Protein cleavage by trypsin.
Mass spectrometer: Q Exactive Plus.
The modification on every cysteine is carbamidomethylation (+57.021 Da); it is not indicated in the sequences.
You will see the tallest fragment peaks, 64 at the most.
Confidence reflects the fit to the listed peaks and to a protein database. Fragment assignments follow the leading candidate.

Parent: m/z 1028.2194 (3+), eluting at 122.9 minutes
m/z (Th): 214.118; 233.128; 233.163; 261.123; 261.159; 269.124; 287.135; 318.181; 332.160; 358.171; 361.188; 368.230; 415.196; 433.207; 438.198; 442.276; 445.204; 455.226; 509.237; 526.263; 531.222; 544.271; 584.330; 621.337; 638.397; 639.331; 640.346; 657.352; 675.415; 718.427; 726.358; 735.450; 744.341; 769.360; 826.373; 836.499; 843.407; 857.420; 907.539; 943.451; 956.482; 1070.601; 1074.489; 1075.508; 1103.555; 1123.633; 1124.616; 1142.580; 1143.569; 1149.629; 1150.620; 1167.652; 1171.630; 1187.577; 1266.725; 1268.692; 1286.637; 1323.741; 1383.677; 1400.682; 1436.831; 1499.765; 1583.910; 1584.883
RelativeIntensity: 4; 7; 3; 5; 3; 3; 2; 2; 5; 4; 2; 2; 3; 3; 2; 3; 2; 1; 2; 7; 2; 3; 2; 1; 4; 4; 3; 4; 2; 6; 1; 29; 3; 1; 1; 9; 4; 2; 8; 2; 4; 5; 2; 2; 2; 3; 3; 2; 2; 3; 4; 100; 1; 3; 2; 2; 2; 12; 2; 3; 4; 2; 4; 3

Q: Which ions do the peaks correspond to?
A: 442.28 is y(4); 638.40 is y(6); 735.45 is y(7); 368.23 is y(7)²⁺; 836.50 is y(8); 907.54 is y(9); 1070.60 is y(10); 1167.65 is y(11); 584.33 is y(11)²⁺; 1266.73 is y(12); 1323.74 is y(13); 1436.83 is y(14); 1583.91 is y(15); 287.14 is b(3); 358.17 is b(4); 445.20 is b(5); 544.27 is b(6); 657.35 is b(7); 943.45 is b(10); 1074.49 is b(11); 1187.58 is b(12); 1286.64 is b(13); 1400.68 is b(14); 1499.77 is b(15); 718.43 is y(7)-NH3; 1149.63 is y(11)-H2O; 1150.62 is y(11)-NH3; 269.12 is b(3)-H2O; 526.26 is b(6)-H2O; 1383.68 is b(14)-NH3; 214.12 is int VN; 233.13 is int PY-CO; 233.16 is int FL-CO; 261.12 is int PY; 261.16 is int FL; 318.18 is int FLG; 332.16 is int PYA; 361.19 is int NVF; 433.21 is int PYAT

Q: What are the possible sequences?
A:
  GTQASVLGNDMLVNVFLGVPYATPPVGPLR [secure, 99%]

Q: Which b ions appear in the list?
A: b3, b4, b5, b6, b7, b10, b11, b12, b13, b14 and b15.

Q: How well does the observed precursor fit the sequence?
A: Theory gives m/z 1028.2180; the error is then +1.4 ppm.

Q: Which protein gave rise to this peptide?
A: Carboxylic ester hydrolase (JEQ12_004996, A0A835ZSH4), residues 43 to 72 (not unique: other genes encoding it, 1).